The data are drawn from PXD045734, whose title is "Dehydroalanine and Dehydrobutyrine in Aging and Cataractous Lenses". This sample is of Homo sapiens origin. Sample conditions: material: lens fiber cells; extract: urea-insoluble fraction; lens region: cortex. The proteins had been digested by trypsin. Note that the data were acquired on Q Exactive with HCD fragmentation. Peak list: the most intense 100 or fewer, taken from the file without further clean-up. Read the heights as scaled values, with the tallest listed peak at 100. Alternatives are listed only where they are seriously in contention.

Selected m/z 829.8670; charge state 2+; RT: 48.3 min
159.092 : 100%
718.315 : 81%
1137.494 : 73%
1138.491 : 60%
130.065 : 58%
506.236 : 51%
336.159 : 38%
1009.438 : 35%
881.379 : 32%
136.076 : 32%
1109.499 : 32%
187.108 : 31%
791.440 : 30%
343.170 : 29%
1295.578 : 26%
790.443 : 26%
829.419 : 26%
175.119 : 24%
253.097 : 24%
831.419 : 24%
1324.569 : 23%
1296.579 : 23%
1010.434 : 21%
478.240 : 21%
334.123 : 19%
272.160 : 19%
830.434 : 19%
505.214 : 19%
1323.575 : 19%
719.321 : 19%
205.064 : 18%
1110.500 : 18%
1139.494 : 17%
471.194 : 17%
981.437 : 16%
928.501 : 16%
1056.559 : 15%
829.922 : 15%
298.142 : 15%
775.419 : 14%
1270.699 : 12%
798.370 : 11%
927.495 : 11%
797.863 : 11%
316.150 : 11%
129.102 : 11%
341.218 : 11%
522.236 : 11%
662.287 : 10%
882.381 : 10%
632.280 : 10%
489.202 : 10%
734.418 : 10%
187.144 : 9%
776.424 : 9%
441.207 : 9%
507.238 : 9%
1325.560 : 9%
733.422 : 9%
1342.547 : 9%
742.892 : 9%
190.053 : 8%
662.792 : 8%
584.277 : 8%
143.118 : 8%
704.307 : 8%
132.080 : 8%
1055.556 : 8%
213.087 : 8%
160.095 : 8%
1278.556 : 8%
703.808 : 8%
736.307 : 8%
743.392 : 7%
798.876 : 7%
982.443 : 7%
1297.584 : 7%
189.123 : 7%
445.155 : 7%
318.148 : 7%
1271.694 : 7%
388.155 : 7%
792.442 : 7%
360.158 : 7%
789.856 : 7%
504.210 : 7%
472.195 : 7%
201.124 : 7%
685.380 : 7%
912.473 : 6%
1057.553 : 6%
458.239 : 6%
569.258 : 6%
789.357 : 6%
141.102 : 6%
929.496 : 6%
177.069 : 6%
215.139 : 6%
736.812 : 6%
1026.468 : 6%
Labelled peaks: 189.123 is y2, 336.159 is y3, 522.236 is y4, 343.170 is b3, 506.236 is b4, 718.315 is b6, 881.379 is b7, 1009.438 is b8, 1137.494 is b9, 1323.575 is b10, 662.287 is b10++, 272.160 is y3-CH4SO, 318.148 is y3-H2O, 458.239 is y4-CH4SO, 478.240 is a4, 981.437 is a8, 1109.499 is a9, 1295.578 is a10, 797.863 is precursor-CH4SO++, 504.210 is int PDYQ, 136.076 is imm. Y, 159.092 is imm. W, 160.095 is imm. W iso1, 507.238 is b4 iso1, 662.792 is b10++ iso1, 719.321 is b6 iso1, 798.370 is precursor-CH4SO++ iso1, 798.876 is precursor-CH4SO++ iso2, 882.381 is b7 iso1, 982.443 is a8 iso1, 1010.434 is b8 iso1, 1110.500 is a9 iso1, 1138.491 is b9 iso1, 1139.494 is b9 iso2, 1296.579 is a10 iso1, 1297.584 is a10 iso2, 1324.569 is b10 iso1
Proposed sequence: RGEYPDYQQWM[Oxidation]GL
Certainty: near certain, 99%
Chemical formula: C74H103N19O23S
Share of listed intensity explained: 54%
Cleavages seen: 8 of 12
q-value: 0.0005
Precursor neutral mass: 1657.719 Da